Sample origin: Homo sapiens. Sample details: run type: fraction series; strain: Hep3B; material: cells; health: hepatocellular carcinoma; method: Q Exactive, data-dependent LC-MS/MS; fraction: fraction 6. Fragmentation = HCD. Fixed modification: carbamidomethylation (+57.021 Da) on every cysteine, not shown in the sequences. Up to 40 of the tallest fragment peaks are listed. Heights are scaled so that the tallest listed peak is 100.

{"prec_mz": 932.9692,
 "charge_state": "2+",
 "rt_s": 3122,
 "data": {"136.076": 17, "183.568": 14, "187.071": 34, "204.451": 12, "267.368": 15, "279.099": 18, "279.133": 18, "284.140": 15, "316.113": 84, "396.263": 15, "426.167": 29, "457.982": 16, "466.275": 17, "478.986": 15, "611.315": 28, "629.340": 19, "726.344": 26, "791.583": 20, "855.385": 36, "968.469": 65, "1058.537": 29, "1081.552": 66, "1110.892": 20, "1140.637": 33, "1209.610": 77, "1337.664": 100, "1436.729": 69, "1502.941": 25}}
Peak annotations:
611.315  y5
726.344  y6
855.385  y7
968.469  y8
1081.552  y9
1209.610  y10
1337.664  y11
1436.729  y12
187.071  b2
316.113  b3
First choice: GEEIVQQLIEN(+0.98)STTFR
Certainty: very high, 99%
Could also be: n/a
Molecular formula: C80H129N21O30; Calculated mass: 1863.9214 Da; Cleavages seen: 10 of 15; Organism: Homo sapiens; Order not shown by the fragments: G1-E2, S12-R16